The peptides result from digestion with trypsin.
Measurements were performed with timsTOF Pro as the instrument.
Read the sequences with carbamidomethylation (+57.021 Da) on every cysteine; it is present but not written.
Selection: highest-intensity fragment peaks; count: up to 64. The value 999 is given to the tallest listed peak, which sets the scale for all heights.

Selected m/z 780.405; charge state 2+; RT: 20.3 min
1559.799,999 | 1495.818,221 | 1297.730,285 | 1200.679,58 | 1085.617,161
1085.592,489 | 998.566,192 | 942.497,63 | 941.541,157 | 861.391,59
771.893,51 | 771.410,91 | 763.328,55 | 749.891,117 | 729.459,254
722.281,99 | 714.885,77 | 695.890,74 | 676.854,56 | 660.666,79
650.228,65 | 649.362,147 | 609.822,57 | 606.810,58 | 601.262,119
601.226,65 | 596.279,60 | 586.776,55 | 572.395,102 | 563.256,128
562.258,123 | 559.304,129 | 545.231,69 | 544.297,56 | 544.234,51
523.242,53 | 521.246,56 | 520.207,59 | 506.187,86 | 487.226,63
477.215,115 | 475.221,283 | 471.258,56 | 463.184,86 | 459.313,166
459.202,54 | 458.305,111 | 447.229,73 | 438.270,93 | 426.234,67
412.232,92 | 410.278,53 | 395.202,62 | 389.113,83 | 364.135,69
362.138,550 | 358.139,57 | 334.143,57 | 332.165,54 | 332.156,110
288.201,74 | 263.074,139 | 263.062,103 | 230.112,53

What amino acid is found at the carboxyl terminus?
Arginine [R].

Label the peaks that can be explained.
1559.799,precursor
362.138,b3
1085.592,y11
1297.730,y13
475.221,b4
729.459,y7
998.566,y10
941.541,y9
263.074,b2
562.258,b5
601.262,b6-H2O
458.305,y4
771.410,precursor-H2O(2+)
288.201,y2
447.229,a4
334.143,a3
544.234,b5-H2O
771.893,precursor-NH3(2+)

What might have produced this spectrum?
#1 DM[Oxidation]VLSGPDGTIGLLR - 99%

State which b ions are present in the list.
b2, b3, b4 and b5.

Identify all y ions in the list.
y2, y4, y7, y9, y10, y11 and y13.

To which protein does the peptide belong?
ABC transporter related (Amuc_1179, B2URB9), residues 104 to 118.